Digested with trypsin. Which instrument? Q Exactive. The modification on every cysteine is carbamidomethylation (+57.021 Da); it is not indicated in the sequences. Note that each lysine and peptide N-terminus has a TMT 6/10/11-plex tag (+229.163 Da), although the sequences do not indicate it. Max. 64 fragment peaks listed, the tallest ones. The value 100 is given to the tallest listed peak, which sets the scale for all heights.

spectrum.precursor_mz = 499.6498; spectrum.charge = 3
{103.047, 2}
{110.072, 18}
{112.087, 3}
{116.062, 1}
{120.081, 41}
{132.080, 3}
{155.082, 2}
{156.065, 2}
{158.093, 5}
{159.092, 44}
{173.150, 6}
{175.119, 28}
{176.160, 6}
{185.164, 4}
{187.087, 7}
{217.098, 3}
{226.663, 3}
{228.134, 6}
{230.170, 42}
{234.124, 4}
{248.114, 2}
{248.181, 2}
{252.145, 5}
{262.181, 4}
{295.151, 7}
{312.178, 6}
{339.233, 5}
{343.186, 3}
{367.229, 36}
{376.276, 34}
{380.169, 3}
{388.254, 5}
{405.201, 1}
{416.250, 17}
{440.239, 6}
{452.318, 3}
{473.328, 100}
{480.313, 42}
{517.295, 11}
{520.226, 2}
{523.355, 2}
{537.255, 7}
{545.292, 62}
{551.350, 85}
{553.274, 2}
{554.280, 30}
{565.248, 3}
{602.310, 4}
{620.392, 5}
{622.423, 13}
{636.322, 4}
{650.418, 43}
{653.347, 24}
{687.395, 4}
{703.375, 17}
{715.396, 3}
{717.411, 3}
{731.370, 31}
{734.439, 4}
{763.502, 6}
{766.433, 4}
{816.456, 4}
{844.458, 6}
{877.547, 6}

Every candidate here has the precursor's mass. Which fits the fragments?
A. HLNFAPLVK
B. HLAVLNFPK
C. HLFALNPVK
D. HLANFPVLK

Choice B, HLAVLNFPK. Totals of matched b and y ions: 3 for A, 10 for B, 3 for C and 4 for D.

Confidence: almost certain
Peak identities: immonium H = 110.07, immonium F = 120.08, internal-LN = 228.13, tag ion = 230.17, a1 = 339.23, b1 = 367.23, y1 = 376.28, a2 = 452.32, y2 = 473.33, b2 = 480.31, a3 = 523.36, b3 = 551.35, y3 = 620.39, a4 = 622.42, b4 = 650.42, y4-NH3 = 717.41, y4 = 734.44, b5 = 763.50, b6 = 877.55